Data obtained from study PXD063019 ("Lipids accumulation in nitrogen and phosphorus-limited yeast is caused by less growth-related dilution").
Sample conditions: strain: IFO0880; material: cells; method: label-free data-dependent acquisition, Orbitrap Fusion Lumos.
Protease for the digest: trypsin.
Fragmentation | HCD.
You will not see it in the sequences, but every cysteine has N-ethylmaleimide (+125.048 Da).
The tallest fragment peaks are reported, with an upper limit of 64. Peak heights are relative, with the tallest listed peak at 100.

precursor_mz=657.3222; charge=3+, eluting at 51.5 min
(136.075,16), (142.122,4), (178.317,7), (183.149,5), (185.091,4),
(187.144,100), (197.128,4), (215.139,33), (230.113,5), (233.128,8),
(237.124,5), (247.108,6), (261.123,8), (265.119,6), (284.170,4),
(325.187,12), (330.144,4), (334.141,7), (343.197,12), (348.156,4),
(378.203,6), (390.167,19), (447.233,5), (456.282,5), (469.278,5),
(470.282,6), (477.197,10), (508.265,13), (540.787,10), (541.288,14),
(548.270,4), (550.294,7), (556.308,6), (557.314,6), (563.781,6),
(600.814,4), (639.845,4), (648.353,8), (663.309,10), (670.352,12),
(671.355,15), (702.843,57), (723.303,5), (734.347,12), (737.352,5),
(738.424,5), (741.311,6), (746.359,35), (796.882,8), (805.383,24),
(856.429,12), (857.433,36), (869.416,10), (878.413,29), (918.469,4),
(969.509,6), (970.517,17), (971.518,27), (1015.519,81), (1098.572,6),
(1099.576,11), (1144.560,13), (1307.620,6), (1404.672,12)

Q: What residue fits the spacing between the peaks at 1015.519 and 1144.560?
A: The gap comes to 129.041. The residue that fits is glutamate (E), residue mass 129.043.

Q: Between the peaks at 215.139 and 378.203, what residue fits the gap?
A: gap=163.064; residue=tyrosine (Y); residue mass=163.063

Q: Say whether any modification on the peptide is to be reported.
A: Nope.

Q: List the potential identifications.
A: TIYTSPYEPIAASEYHK, probability 99%

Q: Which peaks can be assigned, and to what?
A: 284.170 = y2, 447.233 = y3, 663.309 = y5, 734.347 = y6, 805.383 = y7, 918.469 = y8, 1015.519 = y9, 508.265 = y9++, 1144.560 = y10, 1307.620 = y11, 1404.672 = y12, 702.843 = y12++, 746.359 = y13++, 796.882 = y14++, 878.413 = y15++, 215.139 = b2, 378.203 = b3, 563.781 = y10-H2O++, 737.352 = y13-H2O++, 869.416 = y15-H2O++, 197.128 = b2-H2O, 548.270 = b5-H2O, 187.144 = a2, 185.091 = int. SP, 230.113 = int. AAS, 233.128 = int. PY-CO, 237.124 = int. YT-CO, 247.108 = int. YT-H2O, 261.123 = int. PY, 265.119 = int. YT, 330.144 = int. SPY-H2O, 348.156 = int. SPY, 390.167 = int. PYE, 477.197 = int. SPYE, 136.075 = Imm-Y
Likely co-fragmented peptide: LTQLWNSPAGPK/2 at m/z 656.36, with 343.197 = b3, 456.282 = b4, 469.278 = y5, 556.308 = y6, 670.352 = y7, 856.429 = y8, 969.509 = y9